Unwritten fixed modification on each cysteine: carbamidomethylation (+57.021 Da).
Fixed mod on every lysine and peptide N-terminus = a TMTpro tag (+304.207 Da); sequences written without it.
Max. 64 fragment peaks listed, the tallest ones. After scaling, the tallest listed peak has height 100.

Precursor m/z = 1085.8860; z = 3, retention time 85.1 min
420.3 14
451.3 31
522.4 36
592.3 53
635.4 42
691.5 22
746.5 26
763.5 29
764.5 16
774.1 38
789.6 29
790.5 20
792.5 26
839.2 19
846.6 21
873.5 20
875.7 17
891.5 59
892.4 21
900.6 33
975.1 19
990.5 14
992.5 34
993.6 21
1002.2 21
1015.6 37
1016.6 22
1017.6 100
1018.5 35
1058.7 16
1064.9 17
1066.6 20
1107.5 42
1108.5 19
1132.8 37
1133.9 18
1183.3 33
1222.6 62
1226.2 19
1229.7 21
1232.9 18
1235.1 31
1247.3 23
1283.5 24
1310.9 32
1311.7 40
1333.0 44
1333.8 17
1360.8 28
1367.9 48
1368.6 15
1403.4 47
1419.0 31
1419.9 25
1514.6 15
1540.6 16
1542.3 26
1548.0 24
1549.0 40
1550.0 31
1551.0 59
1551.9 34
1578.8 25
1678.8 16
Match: DGDVTVTN(deam)DGATILSMMDVDHQIAK (95%)
Chemical formula: C125[13C]14H229N31[15N]4O49S2; Theoretical neutral mass: 3254.6296 Da; Mass error: +2.0 ppm; Matched intensity: 65%; Bond coverage: 18 of 24; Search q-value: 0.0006; Source protein: T-complex protein 1 subunit epsilon (CCT5, P48643); Protein positions: 65-89; Taxon: Homo sapiens; Observed mass: 3254.636 Da; Order taken from the database: G2-D3, G10-I13, S15-M16, D18-V19
Assignments:
1017.6  y16²⁺
1222.6  b9
891.5  b6
592.3  b3
1367.9  b23²⁺
1403.4  b24²⁺
1333.0  y22²⁺
1107.5  b8
635.4  y3
774.1  b13-H2O²⁺
1015.6  y6
1132.8  y18²⁺
522.4  y2
992.5  b7
1183.3  y19²⁺
900.6  y5
1310.9  b22²⁺
451.3  y1
1419.0  y24²⁺
763.5  y4
1360.8  y9
792.5  b5
746.5  y4-NH3 or y10²⁺
1578.8  y11
1283.5  y21²⁺
1247.3  b21²⁺
691.5  b4
1016.6  y6 13C
892.4  b6 13C
993.6  b7 13C
846.6  y12²⁺
1229.7  y8
873.5  b6-H2O
1108.5  b8 13C
1232.9  y20²⁺
420.3  b1

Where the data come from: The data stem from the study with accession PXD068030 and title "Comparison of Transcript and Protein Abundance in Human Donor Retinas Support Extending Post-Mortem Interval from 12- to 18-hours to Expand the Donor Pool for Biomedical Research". The sample material stems from Homo sapiens. Sample details: material: retina (macular punch inferior to fovea); mixed in multiplex: post-mortem interval 12 h and 18 h, 7 donors; fraction: high pH fraction 22% acetonitrile. Digestion protease: trypsin. The peptide ions were fragmented by CID; the mass spectrometer was Orbitrap Eclipse. Fragment m/z values are accurate only to about 0.5.